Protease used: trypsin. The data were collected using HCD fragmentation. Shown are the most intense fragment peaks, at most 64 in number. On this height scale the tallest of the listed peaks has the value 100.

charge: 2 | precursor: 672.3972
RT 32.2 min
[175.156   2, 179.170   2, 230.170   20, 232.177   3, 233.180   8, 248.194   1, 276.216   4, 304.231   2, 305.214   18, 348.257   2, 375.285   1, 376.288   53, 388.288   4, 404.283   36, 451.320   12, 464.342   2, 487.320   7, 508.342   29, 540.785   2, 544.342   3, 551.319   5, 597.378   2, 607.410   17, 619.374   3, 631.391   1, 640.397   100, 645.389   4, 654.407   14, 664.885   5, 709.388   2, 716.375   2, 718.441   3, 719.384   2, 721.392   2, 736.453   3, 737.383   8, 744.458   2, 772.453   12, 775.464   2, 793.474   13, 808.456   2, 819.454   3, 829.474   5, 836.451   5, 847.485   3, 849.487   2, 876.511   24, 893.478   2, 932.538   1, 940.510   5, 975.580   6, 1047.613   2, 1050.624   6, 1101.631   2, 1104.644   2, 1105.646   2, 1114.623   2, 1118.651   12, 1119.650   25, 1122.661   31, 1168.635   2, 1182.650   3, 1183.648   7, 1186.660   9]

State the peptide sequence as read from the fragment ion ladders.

The neutral mass is 1342.780 Da for the 2+ precursor at m/z 672.3972.

y ladder (C-terminus first), start = water + proton (19.018):
y1 451.320: +432.302 = K(+304.21)
y2 508.342: +57.022 = G
y3 607.410: +99.068 = V
y4 736.453: +129.043 = E
y5 793.474: +57.021 = G
y6 940.510: +147.036 = M(+15.99)
MH+ minus the last y ion: 403.28 = V with the terminal +304.21

b series, read from the N-terminus, beginning at a proton (1.007):
b1 404.283: +403.276 = V with the terminal +304.21
b2 551.319: +147.036 = M(+15.99)
b 737.383: +186.064 = maybe W, or A + D, or E + G; order not shown
b 836.451: +99.068 = V
b 893.478: +57.027 = G
Last b ion to MH+ minus water: 432.30 = K(+304.21)

The matched peptide reads [+304.2071]-VM[+15.9949]GEVGK[+304.2071] and has a calculated mass of 1342.778 Da.

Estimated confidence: 0.99
Peak labels: tag ion = 305.21, a1 = 376.29, b1 = 404.28, y1 = 451.32, b2-CH4SO = 487.32, y2 = 508.34, b3-CH4SO = 544.34, b2 = 551.32, y3 = 607.41, p-CH4SO++ = 640.40, a4 = 709.39, y4-H2O = 718.44, y4 = 736.45, b4 = 737.38, b5-CH4SO = 772.45, y5-H2O = 775.46, y5 = 793.47, a5 = 808.46, b6-CH4SO = 829.47, b5 = 836.45, y6-CH4SO = 876.51, b6 = 893.48, y6 = 940.51